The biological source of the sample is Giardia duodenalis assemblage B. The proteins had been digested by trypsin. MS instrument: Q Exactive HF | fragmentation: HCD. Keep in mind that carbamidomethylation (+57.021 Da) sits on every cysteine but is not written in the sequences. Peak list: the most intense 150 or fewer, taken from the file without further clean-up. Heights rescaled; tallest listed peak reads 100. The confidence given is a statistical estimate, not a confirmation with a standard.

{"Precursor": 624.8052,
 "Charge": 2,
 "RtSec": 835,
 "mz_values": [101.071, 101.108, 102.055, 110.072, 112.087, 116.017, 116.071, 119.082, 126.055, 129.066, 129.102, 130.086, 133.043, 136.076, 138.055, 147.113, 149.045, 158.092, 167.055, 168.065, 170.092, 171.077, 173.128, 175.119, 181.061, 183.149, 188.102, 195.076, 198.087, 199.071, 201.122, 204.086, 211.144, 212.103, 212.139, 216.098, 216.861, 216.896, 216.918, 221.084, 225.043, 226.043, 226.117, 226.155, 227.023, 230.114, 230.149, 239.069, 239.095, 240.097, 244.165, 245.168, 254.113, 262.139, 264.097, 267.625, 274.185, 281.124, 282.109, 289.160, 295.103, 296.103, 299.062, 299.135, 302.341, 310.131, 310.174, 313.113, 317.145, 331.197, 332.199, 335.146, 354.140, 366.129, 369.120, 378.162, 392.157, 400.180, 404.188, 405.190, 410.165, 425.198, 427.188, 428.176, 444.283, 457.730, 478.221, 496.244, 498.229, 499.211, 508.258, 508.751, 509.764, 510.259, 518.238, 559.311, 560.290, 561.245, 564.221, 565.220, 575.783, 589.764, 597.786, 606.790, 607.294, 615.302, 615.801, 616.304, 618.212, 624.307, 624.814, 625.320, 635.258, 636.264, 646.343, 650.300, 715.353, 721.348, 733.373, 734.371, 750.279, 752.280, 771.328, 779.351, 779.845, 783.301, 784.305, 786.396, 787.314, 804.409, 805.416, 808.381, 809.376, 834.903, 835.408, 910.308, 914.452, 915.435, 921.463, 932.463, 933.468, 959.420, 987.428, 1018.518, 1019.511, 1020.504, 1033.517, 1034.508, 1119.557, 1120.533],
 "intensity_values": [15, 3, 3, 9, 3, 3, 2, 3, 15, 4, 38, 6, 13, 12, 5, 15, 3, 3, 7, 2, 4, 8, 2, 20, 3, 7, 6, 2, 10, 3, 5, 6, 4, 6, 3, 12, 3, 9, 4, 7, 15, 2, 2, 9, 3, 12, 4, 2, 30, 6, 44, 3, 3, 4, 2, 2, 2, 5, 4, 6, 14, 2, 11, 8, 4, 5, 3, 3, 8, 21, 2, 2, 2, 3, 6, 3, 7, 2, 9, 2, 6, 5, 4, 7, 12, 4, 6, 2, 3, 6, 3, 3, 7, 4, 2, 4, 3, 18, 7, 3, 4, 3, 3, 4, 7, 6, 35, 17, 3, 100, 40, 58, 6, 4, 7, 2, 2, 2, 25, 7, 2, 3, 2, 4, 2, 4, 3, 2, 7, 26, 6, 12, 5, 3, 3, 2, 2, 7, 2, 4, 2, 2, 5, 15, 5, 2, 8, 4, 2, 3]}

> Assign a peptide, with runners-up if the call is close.
QSTQASSDISPK (99%)

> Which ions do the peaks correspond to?
244.165 (y2); 129.102 (y1-18); 615.801 (parent-18(2+)); 804.409 (y8); 733.373 (y7); 331.197 (y3); 616.304 (parent-18(2+) iso1); 101.071 (a1); 147.113 (y1); 444.283 (y4); 216.098 (b2); 198.087 (b2-18); 226.155 (y2-18); 317.145 (b3); 1033.517 (y10); 299.135 (b3-18); 428.176 (b4-17); 915.435 (y9-17); 646.343 (y6); 787.314 (b8-18); 734.371 (y7 iso1); 805.416 (y8 iso1); 499.211 (b5-17); 188.102 (a2); 130.086 (y1-17); 987.428 (b10-18); 932.463 (y9); 559.311 (y5); 457.730 (y9-18(2+)); 498.229 (b5-18); 245.168 (y2 iso1); 199.071 (b2-17); 101.108 (imm(K)); 508.751 (y10-17(2+)); 508.258 (y10-18(2+)); 786.396 (y8-18); 933.468 (y9 iso1); 332.199 (y3 iso1); 914.452 (y9-18)

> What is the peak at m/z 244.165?
m/z 244.165 is y2: the last 2 residues (PK), charge 1+.

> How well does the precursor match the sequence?
The theoretical value, m/z 624.8070, yields a relative error of -2.8 ppm.